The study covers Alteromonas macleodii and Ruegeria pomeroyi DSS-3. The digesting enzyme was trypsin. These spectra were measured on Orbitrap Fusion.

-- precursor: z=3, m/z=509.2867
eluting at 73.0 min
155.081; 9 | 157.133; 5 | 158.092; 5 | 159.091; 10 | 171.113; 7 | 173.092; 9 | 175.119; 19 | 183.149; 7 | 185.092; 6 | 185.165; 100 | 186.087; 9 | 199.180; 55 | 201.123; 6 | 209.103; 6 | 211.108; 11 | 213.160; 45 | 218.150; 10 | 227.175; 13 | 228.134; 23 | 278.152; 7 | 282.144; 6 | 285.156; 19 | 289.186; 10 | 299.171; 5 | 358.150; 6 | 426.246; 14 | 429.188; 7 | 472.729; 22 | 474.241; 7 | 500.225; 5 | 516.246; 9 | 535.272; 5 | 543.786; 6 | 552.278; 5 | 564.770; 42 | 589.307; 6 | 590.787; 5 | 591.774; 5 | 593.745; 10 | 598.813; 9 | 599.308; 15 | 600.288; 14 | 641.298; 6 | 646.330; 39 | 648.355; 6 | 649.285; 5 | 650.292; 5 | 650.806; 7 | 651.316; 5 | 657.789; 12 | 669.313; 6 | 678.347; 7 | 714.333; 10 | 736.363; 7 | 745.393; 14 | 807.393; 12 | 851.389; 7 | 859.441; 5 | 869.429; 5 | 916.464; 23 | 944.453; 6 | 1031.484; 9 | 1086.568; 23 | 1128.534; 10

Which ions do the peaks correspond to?
a2	185.165
y2-NH3	201.123
b2	213.160
y2	218.150
internal GLG	228.134
internal VQG	285.156
y3	289.186
internal QGL	299.171
internal GYH	358.150
y4	426.246
internal GYHA	429.188
y11-NH3(2+)	535.272
y11(2+)	543.786
y5	589.307
y12-NH3(2+)	599.308
y6	646.330
y7	745.393
y8	859.441
y9	916.464
y11	1086.568

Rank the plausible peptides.
VIVQGLGNVGYHAAK
Confidence in the match: 99%

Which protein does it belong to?
Glutamate dehydrogenase (SPO1743, Q5LSM4, Ruegeria pomeroyi), residues 227 to 241.

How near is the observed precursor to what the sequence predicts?
Theory gives m/z 509.2877; the error is then -2.0 ppm.